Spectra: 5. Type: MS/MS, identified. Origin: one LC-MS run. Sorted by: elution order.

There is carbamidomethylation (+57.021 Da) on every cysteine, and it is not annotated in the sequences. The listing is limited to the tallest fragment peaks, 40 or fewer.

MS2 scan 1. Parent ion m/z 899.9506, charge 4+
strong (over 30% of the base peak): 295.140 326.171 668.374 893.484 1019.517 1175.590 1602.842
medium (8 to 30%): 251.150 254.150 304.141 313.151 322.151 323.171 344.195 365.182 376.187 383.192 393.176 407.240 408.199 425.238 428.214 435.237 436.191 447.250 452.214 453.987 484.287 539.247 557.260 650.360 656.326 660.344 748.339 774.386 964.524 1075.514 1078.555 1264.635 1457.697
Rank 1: SSGPVEVFITETPSQPNSHPIQWNAPQPSHISK
Conf.: 90%
Competing matches: none found
Precursor error: +1.0 ppm
Intensity explained: 82%
Peak labels:
int. HI 251.150
int. GPV 254.150
int. PSQ-H2O 295.140
int. SHP-H2O 304.141
int. PSQ 313.151
int. SHP 322.151
int. PQP 323.171
int. PVE 326.171
int. EVF 376.187
int. GPVE 383.192
int. PVEV 425.238
b5 428.214
int. SHPI 435.237
int. PNSH 436.191
y8^2 447.250
y4 484.287
b6-H2O 539.247
b6 557.260
y6-H2O 650.360
b7 656.326
int. PQPSHI 660.344
y6 668.374
y8 893.484
y9 964.524
y18^2 1019.517
y10 1078.555
y21^2 1175.590
y11 1264.635
y14 1602.842

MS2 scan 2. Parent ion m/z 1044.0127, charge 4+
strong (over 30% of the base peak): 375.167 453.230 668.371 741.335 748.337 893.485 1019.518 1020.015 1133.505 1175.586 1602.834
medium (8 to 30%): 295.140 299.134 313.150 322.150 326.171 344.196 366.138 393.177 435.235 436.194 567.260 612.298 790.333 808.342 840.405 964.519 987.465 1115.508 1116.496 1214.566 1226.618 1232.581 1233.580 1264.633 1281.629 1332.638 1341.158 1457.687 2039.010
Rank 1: QTYPSSSGPVEVFITETPSQPNSHPIQWNAPQPSHISK
Conf.: 90%
Competing matches: none found
Precursor error: -0.5 ppm
Intensity explained: 74%
Peak labels:
int. PSQ-H2O 295.140
int. PNS 299.134
int. PSQ 313.150
int. SHP 322.150
y6-NH3^2 326.171
b3-H2O 375.167
b3 393.177
int. SHPI 435.235
int. PNSH 436.194
y6 668.371
b8-H2O 790.333
b8 808.342
y8 893.485
y9 964.519
y18^2 1019.518
y18^2 iso1 1020.015
b11-H2O 1115.508
b11-NH3 1116.496
b11 1133.505
y21^2 1175.586
b12-H2O 1214.566
b12 1232.581
b12 iso1 1233.580
y11 1264.633
y23-H2O^2 1281.629
y24-NH3^2 1332.638
y24^2 1341.158
y14 1602.834

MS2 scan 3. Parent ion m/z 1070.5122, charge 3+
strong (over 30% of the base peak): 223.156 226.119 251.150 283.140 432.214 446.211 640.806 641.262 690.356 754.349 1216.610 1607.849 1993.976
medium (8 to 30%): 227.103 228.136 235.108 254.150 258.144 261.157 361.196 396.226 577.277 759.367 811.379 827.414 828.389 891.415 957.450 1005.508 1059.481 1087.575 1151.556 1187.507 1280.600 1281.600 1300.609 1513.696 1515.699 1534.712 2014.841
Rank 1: HLQM(+15.99)DIHIFEPQGISFLETESTFMTNQ
Conf.: 90%
Competing matches: none found
Precursor error: +9.4 ppm
Intensity explained: 55%
Peak labels:
a2 223.156
b2 251.150
int. GIS 258.144
int. PQG 283.140
b3-H2O 361.196
int. PQGI 396.226
b7^2 446.211
b10^2 640.806
b5 641.262
b6-CH4SO 690.356
b6 754.349
b7-CH4SO 827.414
b7 891.415
b9 1151.556
y10 1187.507
b10-CH4SO 1216.610
b10 1280.600
b10 iso1 1281.600

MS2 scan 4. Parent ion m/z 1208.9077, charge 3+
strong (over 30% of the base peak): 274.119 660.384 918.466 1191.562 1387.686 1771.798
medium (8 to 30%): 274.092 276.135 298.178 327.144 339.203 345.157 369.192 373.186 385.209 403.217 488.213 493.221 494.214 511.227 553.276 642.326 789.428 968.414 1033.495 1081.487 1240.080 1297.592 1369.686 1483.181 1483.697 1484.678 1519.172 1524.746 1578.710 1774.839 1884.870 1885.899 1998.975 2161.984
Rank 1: TTISWAPFQDTSEYIISCHPVGTDEEPLQFR
Conf.: 90%
Competing matches: none found
Precursor error: +3.7 ppm
Intensity explained: 69%
Peak labels:
int. SW 274.119
int. FQ 276.135
b3-H2O 298.178
int. SWA-H2O 327.144
int. PLQ 339.203
int. SWA 345.157
int. PFQ 373.186
b4-H2O 385.209
b4 403.217
int. PFQD 488.213
b6-H2O 642.326
y5 660.384
y6 789.428
y7 918.466
y8 1033.495
y10 1191.562
y12-H2O 1369.686
y12 1387.686
b26^2 1483.181
y13 1524.746
y15 1771.798
y16 1884.870

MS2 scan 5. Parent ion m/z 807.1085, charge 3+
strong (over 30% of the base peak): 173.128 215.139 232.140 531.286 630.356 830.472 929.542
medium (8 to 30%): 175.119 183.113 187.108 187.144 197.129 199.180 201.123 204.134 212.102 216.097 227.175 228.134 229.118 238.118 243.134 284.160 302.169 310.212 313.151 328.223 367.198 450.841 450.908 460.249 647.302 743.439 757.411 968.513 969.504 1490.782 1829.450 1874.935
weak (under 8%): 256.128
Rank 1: SITLTNLTPGTEYVVSIVALN(+0.98)GR
Conf.: 90%
Competing matches: none found
Precursor error: +1.3 ppm
Intensity explained: 77%
Peak labels:
a2 173.128
y1 175.119
b2-H2O 183.113
int. VS 187.108
int. IT-CO 187.144
int. IT-H2O 197.129
b2 201.123
int. IT 215.139
int. TN 216.097
int. NL 228.134
int. LN(+0.98) 229.118
y2 232.140
int. TPG-H2O 238.118
int. TPG 256.128
b3-H2O 284.160
b3 302.169
int. ITL-H2O 310.212
int. ITL 328.223
y4 460.249
y5 531.286
b6 630.356
int. PGTEYV 647.302
b7 743.439
y8 830.472
y9 929.542
b14 1490.782

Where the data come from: Species: Homo sapiens. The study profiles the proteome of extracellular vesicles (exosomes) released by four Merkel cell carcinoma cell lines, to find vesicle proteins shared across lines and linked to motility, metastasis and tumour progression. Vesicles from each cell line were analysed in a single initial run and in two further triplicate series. Sample conditions: health: Merkel cell carcinoma; material: extracellular vesicles (exosomes) from cell culture; strain: MCC13. Peptides were fragmented with HCD.